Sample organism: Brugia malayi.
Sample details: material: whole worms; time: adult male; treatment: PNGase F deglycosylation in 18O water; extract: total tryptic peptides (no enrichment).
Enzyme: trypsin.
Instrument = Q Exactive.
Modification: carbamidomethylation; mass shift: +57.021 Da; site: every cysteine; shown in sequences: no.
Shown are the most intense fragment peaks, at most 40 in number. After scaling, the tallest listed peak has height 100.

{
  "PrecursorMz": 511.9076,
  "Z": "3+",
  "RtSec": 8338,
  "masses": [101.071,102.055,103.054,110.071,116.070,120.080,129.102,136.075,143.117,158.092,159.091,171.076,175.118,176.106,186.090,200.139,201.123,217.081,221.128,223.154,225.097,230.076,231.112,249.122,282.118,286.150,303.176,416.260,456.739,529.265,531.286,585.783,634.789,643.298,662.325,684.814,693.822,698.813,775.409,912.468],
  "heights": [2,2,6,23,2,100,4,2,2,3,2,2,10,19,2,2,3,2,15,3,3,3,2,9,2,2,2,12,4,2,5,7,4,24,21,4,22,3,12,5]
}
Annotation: 175.118 y1+; 303.176 y2+; 416.260 y3+; 531.286 y4+; 662.325 y5+; 775.409 y6+; 912.468 y7+; 456.739 y7++; 585.783 y10++; 643.298 y11++; 693.822 y12++; 249.122 b2+; 158.092 y1-NH3+; 286.150 y2-NH3+; 634.789 y11-NH3++; 684.814 y12-H2O++; 231.112 b2-H2O+; 221.128 a2+; 217.081 internal TD; 225.097 internal SH; 230.076 internal DN; 282.118 internal GSH; 101.071 Imm-Q; 110.071 Imm-H; 120.080 Imm-F
Peptide call: FTDNGSHIMDLQR
How sure: 0.99
Monoisotopic mass: 1532.7042 Da | Mass error: -2.1 ppm | Backbone bonds with an ion: 10 of 12 | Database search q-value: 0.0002